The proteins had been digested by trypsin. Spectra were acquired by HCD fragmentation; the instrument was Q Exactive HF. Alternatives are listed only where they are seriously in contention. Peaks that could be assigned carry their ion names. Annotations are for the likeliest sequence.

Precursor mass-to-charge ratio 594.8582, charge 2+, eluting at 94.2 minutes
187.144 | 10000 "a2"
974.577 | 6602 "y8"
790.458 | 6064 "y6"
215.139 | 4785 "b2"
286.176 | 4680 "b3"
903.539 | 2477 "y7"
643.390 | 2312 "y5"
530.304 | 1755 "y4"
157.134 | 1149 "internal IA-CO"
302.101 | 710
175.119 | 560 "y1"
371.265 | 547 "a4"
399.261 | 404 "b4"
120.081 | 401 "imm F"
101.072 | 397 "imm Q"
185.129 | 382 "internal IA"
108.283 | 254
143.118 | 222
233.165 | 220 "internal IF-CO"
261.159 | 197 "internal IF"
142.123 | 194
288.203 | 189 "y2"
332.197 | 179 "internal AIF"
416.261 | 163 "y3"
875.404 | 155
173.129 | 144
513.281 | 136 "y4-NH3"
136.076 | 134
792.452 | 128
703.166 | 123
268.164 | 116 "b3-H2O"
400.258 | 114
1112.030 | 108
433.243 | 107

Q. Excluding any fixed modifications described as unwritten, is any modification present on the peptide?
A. No, none.

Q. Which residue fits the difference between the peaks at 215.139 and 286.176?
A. Here the gap is 71.037, a match for alanine (A) with its residue mass of 71.037.

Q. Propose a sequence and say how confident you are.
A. TIAIFINQIR [0.99]

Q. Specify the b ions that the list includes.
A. b2, b3 and b4.

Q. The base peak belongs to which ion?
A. m/z: 187.144 | Ion: a2 | Description: the first 2 residues (TI), charge 1+, minus CO

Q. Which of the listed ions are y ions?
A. y1, y2, y3, y4, y5, y6, y7 and y8.

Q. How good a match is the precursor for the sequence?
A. Calculated m/z: 594.8586; error: -0.7 ppm.